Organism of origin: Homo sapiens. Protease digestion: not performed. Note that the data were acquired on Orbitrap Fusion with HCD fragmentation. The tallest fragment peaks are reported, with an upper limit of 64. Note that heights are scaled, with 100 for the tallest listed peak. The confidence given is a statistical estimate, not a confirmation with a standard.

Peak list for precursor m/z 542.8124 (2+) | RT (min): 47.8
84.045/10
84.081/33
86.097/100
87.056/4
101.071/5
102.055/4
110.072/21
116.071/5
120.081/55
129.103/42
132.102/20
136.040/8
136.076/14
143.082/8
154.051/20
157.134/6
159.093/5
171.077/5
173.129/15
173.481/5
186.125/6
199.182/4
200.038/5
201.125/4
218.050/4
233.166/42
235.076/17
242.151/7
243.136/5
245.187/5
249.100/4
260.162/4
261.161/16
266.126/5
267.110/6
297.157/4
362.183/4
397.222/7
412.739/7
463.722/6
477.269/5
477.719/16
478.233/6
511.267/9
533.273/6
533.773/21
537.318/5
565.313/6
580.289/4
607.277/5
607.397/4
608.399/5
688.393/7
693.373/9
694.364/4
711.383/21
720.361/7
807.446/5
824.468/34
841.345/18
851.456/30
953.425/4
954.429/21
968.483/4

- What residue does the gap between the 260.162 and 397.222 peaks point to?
  That is a gap of 137.060, so it matches histidine (H) (residue mass 137.059).

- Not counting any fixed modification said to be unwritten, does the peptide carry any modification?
  No, none to report.

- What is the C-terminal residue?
  Leucine or isoleucine [L/I].

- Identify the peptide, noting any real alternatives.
  FILGKEHQL 99%

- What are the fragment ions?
  84.05 (immonium E-H2O) | 84.08 (immonium K-NH3) | 86.10 (immonium L/I) | 101.07 (immonium Q) | 102.06 (immonium E) | 110.07 (immonium H) | 120.08 (immonium F) | 132.10 (y1+) | 186.13 (int GK) | 233.17 (a2+) | 242.15 (y2-H2O+) | 243.14 (y2-NH3+) | 249.10 (int EH-H2O) | 260.16 (y2+) | 261.16 (b2+) | 266.13 (int HQ) | 267.11 (int EH) | 397.22 (y3+) | 412.74 (y7++) | 477.27 (b8++) | 693.37 (y6-H2O+) | 711.38 (y6+) | 824.47 (y7+)
Further peaks fit a co-eluting peptide: SM[Oxidation]YGKEELL (2+), giving 235.08 (b2+) | 245.19 (y2+) | 688.39 (y6+) | 841.35 (b7+) | 851.46 (y7+) | 954.43 (b8+)